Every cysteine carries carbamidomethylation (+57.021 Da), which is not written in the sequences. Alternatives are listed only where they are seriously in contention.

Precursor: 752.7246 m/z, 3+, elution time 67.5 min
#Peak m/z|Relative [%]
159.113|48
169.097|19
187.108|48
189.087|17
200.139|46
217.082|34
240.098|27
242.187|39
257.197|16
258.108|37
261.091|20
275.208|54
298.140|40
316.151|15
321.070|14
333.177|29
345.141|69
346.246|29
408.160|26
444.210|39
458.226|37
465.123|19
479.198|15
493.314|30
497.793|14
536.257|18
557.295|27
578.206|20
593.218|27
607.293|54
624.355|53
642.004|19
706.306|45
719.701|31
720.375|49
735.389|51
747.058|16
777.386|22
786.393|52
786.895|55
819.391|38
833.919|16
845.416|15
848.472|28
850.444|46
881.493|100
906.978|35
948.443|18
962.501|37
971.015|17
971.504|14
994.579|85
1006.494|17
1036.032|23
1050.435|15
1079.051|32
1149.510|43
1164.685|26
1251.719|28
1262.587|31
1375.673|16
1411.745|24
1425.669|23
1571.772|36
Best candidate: VSEQLKCCSGILKEMFAKK, 99%
Modifications: only the fixed ones; Formula: C97H166N26O29S3; Calculated monoisotopic mass: 2255.1476 Da; Share of listed intensity explained: 78%; Bond coverage: 16 of 18; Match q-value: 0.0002; Protein match: Bromodomain-containing protein 4 (BRD4, O60885); Location: 350-368; Organism: Homo sapiens; Neutral mass: 2255.152 Da; Residues the ladder does not order: K13-E14
Fragment assignments:
275.208	y2+
346.246	y3+
493.314	y4+
624.355	y5+
881.493	y7+
994.579	y8+
497.793	y8++
1164.685	y10+
1251.719	y11+
1411.745	y12+
1571.772	y13+
786.393	y13++
850.444	y14++
906.978	y15++
971.015	y16++
1079.051	y18++
719.701	y18+++
187.108	b2+
316.151	b3+
444.210	b4+
557.295	b5+
845.416	b7+
1149.510	b10+
1262.587	b11+
1375.673	b12+
257.197	y2-H2O+
735.389	y6-H2O+
777.386	y13-H2O++
962.501	y16-NH3++
169.097	b2-H2O+
298.140	b3-H2O+
159.113	a2+
189.087	int(SE-CO)
200.139	int(AK)
217.082	int(SE)
240.098	int(EQ-H2O)
242.187	int(LK)
258.108	int(EQ)
261.091	int(EM)
321.070	int(CC)
345.141	int(SEQ)
408.160	int(EMF)
458.226	int(SEQL)
465.123	int(CCSG)
479.198	int(EMFA)
536.257	int(KEMF)
786.895	y13++ iso1

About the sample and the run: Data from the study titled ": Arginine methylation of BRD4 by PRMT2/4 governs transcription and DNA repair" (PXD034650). In terms of species, the sample is from Homo sapiens. Recorded for this sample: strain: HEK293T; material: Myc-BRD4 immunoprecipitate gel band; genotype: overexpression of Myc-BRD4. Digestion of the proteins employed trypsin. Which instrument and fragmentation? Orbitrap Fusion Lumos and HCD.